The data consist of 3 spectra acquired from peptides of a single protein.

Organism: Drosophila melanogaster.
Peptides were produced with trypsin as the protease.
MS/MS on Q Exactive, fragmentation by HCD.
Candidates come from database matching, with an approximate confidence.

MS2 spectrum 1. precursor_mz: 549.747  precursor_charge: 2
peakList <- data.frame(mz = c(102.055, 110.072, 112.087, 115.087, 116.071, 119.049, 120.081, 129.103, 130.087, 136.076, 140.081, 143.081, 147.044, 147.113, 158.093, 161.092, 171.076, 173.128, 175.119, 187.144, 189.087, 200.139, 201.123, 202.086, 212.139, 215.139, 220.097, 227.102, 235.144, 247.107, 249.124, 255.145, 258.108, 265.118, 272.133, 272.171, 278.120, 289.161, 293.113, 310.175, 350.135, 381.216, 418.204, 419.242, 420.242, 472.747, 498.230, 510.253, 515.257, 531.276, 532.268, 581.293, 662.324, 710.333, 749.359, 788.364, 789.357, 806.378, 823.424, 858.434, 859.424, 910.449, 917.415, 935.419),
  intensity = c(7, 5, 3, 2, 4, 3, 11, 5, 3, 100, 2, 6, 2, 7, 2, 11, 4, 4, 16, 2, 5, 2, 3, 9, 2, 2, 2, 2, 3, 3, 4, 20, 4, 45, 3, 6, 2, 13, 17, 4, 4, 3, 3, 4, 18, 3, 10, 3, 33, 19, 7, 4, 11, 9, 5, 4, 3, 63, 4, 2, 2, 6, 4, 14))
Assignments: 175.119 -> y1+ +R, 289.161 -> y2+ +N, 418.204 -> y3+ +E, 515.257 -> y4+ +P, 662.324 -> y5+ +F, 749.359 -> y6+ +S, 806.378 -> y7+ +G, 935.419 -> y8+ +E, 293.113 -> b2+ +YE, 350.135 -> b3+ +G, 158.093 -> y1-NH3+, 272.133 -> y2-NH3+, 498.230 -> y4-NH3+, 249.124 -> y4-H2O++, 788.364 -> y7-H2O+, 789.357 -> y7-NH3+, 917.415 -> y8-H2O+, 265.118 -> a2+, 227.102 -> int PE, 102.055 -> E immonium, 112.087 -> R-NH3 immonium, 120.081 -> F immonium, 136.076 -> Y immonium
Interpretation: YEGSFPENR (almost certain, 99%)

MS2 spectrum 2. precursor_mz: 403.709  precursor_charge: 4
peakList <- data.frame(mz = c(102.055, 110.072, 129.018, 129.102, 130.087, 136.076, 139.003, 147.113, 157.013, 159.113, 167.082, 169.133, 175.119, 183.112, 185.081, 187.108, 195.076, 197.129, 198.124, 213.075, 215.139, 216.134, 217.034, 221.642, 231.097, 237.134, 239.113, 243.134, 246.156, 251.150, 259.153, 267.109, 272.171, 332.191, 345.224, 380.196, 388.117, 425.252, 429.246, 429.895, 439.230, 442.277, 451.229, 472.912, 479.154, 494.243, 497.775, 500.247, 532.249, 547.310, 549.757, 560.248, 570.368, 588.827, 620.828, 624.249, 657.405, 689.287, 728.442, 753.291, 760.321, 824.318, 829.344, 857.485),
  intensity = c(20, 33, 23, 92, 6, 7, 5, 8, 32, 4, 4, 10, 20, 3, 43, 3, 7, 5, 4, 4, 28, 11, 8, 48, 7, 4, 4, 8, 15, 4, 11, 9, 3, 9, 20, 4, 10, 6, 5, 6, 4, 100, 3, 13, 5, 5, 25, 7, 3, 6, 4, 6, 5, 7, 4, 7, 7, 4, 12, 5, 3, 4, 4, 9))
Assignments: 175.119 -> y1+ +R, 246.156 -> y2+ +A, 345.224 -> y3+ +V, 442.277 -> y4+ +P, 221.642 -> y4++, 570.368 -> y5+ +K, 657.405 -> y6+ +S, 728.442 -> y7+ +A, 857.485 -> y8+ +E, 429.246 -> y8++, 497.775 -> y9++ +H, 547.310 -> y10++ +V, 620.828 -> y11++ +M(+15.99), 500.247 -> y13+++ +EE, 243.134 -> b2+ +LE, 425.252 -> y4-NH3+, 588.827 -> y11-CH4SO++, 215.139 -> a2+, 169.133 -> int PV-CO, 197.129 -> int PV, 198.124 -> int SK-H2O, 216.134 -> int SK, 237.134 -> int VH, 239.113 -> int HE-CO, 267.109 -> int HE, 102.055 -> E immonium, 110.072 -> H immonium
Interpretation: LEEM(+15.99)VHEASKPVAR (almost certain, 99%)

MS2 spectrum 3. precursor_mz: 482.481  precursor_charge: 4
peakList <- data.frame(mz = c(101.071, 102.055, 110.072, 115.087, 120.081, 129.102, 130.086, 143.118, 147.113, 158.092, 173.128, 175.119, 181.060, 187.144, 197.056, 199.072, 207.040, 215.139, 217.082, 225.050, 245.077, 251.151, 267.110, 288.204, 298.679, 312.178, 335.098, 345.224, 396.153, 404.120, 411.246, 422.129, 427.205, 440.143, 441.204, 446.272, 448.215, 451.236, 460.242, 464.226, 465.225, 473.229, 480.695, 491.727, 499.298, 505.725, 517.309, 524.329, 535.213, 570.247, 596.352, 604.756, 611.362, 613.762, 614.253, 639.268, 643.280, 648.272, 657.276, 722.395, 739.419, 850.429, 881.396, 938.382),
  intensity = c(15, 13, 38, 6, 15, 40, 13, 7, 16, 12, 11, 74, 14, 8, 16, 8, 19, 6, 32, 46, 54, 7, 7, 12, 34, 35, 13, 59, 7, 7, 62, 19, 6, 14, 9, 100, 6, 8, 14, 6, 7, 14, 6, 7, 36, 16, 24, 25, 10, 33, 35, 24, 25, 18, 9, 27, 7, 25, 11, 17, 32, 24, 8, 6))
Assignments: 175.119 -> y1+ +R, 288.204 -> y2+ +I, 345.224 -> y3+ +G, 446.272 -> y4+ +T, 517.309 -> y5+ +A, 245.077 -> b2+ +DE, 881.396 -> b7+, 441.204 -> b7++, 505.725 -> b8++ +E, 570.247 -> b9++ +E, 613.762 -> b10++ +S, 657.276 -> b11++ +S, 158.092 -> y1-NH3+, 499.298 -> y5-H2O+, 596.352 -> y6-H2O+, 298.679 -> y6-H2O++, 604.756 -> b10-H2O++, 648.272 -> b11-H2O++, 217.082 -> a2+, 267.110 -> int EH, 396.153 -> int EEH, 102.055 -> E immonium, 110.072 -> H immonium
Interpretation: DEIKEEHEESSPATGIR (almost certain, 99%)

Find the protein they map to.
BUD13 homolog (anon-WO0118547.376, Q9VC60).

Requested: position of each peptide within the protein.
DEIKEEHEESSPATGIR (94-110), LEEMVHEASKPVAR (538-551), YEGSFPENR (595-603).

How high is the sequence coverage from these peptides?
Residue count: 40 covered of 647 total (6%).